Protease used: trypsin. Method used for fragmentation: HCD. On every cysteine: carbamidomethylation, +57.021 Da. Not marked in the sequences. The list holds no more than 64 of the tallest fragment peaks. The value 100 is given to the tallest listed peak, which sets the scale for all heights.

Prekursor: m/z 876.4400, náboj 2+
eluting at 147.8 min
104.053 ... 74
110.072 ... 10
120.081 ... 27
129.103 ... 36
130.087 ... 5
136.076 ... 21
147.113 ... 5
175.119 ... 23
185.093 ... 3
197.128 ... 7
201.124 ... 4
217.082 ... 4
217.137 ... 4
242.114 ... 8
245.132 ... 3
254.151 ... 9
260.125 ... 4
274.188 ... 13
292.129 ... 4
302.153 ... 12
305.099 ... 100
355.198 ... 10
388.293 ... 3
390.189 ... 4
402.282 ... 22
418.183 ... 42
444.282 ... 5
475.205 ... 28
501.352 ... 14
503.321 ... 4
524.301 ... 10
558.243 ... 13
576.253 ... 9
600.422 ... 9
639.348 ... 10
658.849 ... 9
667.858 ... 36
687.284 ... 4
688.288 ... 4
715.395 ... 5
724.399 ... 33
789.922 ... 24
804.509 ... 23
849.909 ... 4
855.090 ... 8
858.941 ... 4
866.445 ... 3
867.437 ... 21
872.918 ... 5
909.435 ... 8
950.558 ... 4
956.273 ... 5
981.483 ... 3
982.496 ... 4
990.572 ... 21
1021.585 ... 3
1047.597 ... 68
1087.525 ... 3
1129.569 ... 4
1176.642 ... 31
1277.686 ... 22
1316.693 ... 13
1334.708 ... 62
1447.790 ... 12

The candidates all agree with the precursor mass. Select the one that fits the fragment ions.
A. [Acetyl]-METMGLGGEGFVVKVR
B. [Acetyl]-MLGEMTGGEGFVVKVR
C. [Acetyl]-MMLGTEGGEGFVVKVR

Answer C: [Acetyl]-MMLGTEGGEGFVVKVR. Series b and y, matched ions: 10 for A, 10 for B and 21 for C.

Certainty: high, 90%
Peaks accounted for:
mz,ion
305.099,b2
104.053,imm. M
1047.597,y10
1334.708,y13
418.183,b3
667.858,y13(2+)
724.399,y14(2+)
1176.642,y11
475.205,b4
120.081,imm. F
789.922,y15(2+)
804.509,y7
175.119,y1
1277.686,y12
402.282,y3
867.437,precursor-H2O(2+)
990.572,y9
501.352,y4
558.243,b5-H2O
1316.693,y13-H2O
274.188,y2
1447.790,y14
302.153,int(MLG)
524.301,y10(2+)
639.348,y12(2+)
576.253,b5
600.422,y5
658.849,y13-H2O(2+)
715.395,y14-H2O(2+)
217.137,int(ML-CO)
390.189,a3
687.284,b6-H2O
245.132,int(ML)